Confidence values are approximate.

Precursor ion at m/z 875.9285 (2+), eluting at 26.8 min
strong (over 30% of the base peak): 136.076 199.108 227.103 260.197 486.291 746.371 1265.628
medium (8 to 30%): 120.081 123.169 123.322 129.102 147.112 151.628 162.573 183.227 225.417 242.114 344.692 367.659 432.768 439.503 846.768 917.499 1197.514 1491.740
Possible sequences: {"GTTPESNFDSKTPEIK": "90%"}
Mods: none
Chemical formula: C75H119N19O29
Precursor error: +0.2 ppm
Matched intensity: 70%
Cleavages seen: 6 of 15
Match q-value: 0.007
Protein match: Early transcribed membrane protein 10.2 (PF3D7_1033200, Q8IJ76)
Location: 265-280
Taxon: Plasmodium falciparum
Measured neutral mass: 1749.842 Da
Marked peaks: 120.08 (Imm-F) | 129.10 (y1-H2O) | 147.11 (y1) | 199.11 (internal TP) | 227.10 (internal PE) | 242.11 (b3-H2O) | 260.20 (y2) | 486.29 (y4) | 746.37 (y13++) | 917.50 (y8) | 1265.63 (y11) | 1491.74 (y13)

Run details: organism=Plasmodium falciparum 3D7. Digested with trypsin. The peptides were measured on Q Exactive HF.